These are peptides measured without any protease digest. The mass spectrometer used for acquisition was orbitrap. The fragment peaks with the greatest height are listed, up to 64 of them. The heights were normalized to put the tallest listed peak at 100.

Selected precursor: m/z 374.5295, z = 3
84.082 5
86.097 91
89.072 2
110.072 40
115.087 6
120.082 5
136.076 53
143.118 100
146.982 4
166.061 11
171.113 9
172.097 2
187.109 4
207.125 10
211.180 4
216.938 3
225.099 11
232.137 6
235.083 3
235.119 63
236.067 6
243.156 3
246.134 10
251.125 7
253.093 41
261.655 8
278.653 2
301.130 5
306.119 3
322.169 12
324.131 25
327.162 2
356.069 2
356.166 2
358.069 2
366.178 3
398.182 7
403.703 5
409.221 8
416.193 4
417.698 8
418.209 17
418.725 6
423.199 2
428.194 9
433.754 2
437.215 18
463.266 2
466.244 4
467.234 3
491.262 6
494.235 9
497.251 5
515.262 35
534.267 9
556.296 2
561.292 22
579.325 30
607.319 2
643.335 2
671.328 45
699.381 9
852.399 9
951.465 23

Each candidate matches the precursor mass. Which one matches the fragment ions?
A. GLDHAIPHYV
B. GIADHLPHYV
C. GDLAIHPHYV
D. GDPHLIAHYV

A; GLDHAIPHYV. Matched b and y fragment ions: 9 for A, 6 for B, 4 for C and 1 for D.

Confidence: 0.99
Fragment assignments:
m/z 86.097: imm L/I
m/z 110.072: imm H
m/z 136.076: imm Y
m/z 143.118: a2
m/z 171.113: b2
m/z 207.125: internal PH-CO
m/z 225.099: internal DH-CO
m/z 235.119: internal PH
m/z 253.093: internal DH
m/z 301.130: internal HY
m/z 324.131: internal DHA
m/z 366.178: internal LDH
m/z 398.182: internal PHY
m/z 418.209: y3
m/z 418.725: y7^2
m/z 423.199: b4
m/z 437.215: internal LDHA
m/z 466.244: a5
m/z 467.234: y8-H2O^2
m/z 494.235: b5
m/z 497.251: y4-H2O
m/z 515.262: y4
m/z 561.292: precursor^2
m/z 579.325: a6
m/z 607.319: b6
m/z 699.381: y6
m/z 951.465: y8